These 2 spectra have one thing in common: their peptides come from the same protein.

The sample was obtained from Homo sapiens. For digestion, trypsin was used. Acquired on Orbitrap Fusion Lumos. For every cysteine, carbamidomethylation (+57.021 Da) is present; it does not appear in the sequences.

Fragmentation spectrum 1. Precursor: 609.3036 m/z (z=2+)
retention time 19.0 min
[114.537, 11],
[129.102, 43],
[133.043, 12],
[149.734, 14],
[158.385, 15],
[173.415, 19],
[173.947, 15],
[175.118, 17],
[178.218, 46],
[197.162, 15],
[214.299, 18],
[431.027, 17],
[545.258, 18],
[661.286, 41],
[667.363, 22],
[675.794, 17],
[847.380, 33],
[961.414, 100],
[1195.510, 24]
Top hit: KKNWGGQEDR
Assignment confidence: near certain
Alternatives: none
Peak assignments:
  175.118 y1
  545.258 y9++
  661.286 y6
  847.380 y7
  961.414 y8

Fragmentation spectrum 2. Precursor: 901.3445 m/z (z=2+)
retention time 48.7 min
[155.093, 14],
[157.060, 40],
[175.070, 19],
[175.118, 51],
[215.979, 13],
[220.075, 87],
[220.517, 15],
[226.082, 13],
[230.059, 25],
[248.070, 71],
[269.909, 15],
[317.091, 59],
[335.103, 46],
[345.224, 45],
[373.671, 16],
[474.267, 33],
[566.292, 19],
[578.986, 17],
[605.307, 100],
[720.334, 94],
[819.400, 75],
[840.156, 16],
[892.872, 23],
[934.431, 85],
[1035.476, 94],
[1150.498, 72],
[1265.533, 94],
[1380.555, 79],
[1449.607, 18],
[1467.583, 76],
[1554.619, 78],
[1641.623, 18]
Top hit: CSSSDDDTDVDMEGLR
Assignment confidence: near certain
Alternatives: none
Peak assignments:
  157.060 int. SS-H2O
  175.070 int. SS
  175.118 y1
  220.075 a2
  230.059 b2-H2O
  248.070 b2
  317.091 b3-H2O
  335.103 b3
  345.224 y3
  474.267 y4
  605.307 y5
  720.334 y6
  819.400 y7
  934.431 y8
  1035.476 y9
  1150.498 y10
  1265.533 y11
  1380.555 y12
  1467.583 y13
  1554.619 y14

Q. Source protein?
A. Pre-B-cell leukemia transcription factor-interacting protein 1 (PBXIP1, Q96AQ6).

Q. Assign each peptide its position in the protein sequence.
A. CSSSDDDTDVDMEGLR (145-160), KKNWGGQEDR (502-511).

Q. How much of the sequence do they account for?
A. 26 of 731 residues; coverage 4%.